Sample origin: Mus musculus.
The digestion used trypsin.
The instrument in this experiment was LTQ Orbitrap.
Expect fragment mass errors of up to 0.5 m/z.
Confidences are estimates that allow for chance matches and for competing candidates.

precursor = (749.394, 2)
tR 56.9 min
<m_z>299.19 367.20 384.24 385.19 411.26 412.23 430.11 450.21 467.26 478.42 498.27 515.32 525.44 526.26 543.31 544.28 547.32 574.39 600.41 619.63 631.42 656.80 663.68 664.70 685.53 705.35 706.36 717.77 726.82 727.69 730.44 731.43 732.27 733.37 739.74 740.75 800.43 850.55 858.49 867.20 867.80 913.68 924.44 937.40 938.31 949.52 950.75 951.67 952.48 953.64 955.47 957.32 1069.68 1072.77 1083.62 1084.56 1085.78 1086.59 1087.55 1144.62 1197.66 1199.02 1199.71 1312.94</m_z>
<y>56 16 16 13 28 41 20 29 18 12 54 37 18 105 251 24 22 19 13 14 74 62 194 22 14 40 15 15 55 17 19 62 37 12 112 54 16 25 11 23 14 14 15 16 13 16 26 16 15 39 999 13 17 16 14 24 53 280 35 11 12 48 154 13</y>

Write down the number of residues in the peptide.
14 residues in total.

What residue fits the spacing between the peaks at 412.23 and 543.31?
The match is methionine (M): gap 131.08, residue mass 131.04.

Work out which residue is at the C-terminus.
Lysine, symbol K.

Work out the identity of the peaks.
299.19 = b3, 411.26 = y4, 412.23 = b4, 515.32 = a5, 526.26 = b5-NH3, 543.31 = b5, 544.28 = b5 iso1, 631.42 = y6, 656.80 = y12++, 850.55 = b8-NH3, 955.47 = y9, 1086.59 = y10, 1087.55 = b10, 1144.62 = b11, 1199.71 = y11

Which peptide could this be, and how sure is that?
GQILMPNIGYGSNK(+6.02)
Confidence: 99%

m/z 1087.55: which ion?
m/z 1087.55 is due to b10, that is, the first 10 residues (GQILMPNIGY), charge 1+.

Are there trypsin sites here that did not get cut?
None were missed.

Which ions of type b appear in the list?
b3, b4, b5, b10 and b11.

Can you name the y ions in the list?
y4, y6, y9, y10, y11 and y12.